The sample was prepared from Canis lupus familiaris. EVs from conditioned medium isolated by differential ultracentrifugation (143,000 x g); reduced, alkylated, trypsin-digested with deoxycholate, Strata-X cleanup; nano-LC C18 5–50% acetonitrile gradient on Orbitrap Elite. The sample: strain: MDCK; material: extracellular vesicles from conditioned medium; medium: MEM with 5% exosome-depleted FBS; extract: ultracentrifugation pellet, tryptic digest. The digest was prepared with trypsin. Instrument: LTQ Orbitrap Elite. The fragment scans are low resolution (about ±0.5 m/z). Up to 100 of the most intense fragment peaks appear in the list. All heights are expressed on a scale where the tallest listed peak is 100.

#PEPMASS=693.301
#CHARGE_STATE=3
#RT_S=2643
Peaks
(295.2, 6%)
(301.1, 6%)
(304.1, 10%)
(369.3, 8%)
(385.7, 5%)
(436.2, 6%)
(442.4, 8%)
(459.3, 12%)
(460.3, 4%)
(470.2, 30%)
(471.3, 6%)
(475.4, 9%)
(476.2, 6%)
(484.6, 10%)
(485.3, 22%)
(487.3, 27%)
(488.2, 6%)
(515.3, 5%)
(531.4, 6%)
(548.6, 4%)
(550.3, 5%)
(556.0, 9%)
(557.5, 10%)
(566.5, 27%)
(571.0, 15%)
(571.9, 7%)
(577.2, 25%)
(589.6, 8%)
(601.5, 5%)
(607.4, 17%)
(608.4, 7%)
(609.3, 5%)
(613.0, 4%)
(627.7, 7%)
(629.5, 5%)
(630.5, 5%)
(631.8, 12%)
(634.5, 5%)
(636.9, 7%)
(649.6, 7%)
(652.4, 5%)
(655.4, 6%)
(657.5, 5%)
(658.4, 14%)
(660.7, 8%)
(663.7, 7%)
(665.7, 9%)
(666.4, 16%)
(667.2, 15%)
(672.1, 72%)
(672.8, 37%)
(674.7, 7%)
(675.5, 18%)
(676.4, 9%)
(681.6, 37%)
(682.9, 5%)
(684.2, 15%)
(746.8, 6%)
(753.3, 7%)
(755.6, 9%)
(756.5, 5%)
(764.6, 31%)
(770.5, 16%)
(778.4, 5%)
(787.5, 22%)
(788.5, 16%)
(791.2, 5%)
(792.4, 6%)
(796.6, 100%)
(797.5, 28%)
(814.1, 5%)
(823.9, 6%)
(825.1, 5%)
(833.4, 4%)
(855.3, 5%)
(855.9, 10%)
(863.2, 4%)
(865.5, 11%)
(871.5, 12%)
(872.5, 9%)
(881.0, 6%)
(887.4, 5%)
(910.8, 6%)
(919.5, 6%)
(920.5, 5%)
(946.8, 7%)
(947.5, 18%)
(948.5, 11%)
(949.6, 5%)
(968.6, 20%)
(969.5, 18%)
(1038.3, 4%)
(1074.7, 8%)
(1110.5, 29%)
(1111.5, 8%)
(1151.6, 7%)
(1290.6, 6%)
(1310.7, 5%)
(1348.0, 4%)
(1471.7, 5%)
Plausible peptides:
1) DAYHPM(ox)SEYPTYHTHGR (firm)
Modifications: oxidation on M6; Chemical formula: C91H124N26O29S; Calculated monoisotopic mass: 2076.8748 Da; Intensity explained: 39%; Backbone bonds with an ion: 9 of 16; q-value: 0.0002; Neutral mass: 2076.881 Da
Ions assigned:
* 304.1 = y(5)++
* 369.3 = y(3)
* 459.3 = a(4)
* 470.2 = y(4)
* 471.3 = y(4) 13C
* 484.6 = y(8)++
* 487.3 = b(4)
* 488.2 = b(4) 13C
* 556.0 = b(9)++
* 557.5 = y(9)-H2O++
* 566.5 = y(9)++
* 571.0 = b(14)+++ or y(14)-H2O+++
* 577.2 = y(14)+++
* 607.4 = y(5)
* 608.4 = y(5) 13C
* 770.5 = y(6)
* 787.5 = y(13)-H2O++
* 796.6 = y(13)++
* 871.5 = y(7)
* 947.5 = b(8)
* 948.5 = b(8) 13C
* 968.6 = y(8)
* 1110.5 = b(9)
* 1111.5 = b(9) 13C
* 1290.6 = b(11)-H2O
* 1471.7 = b(12)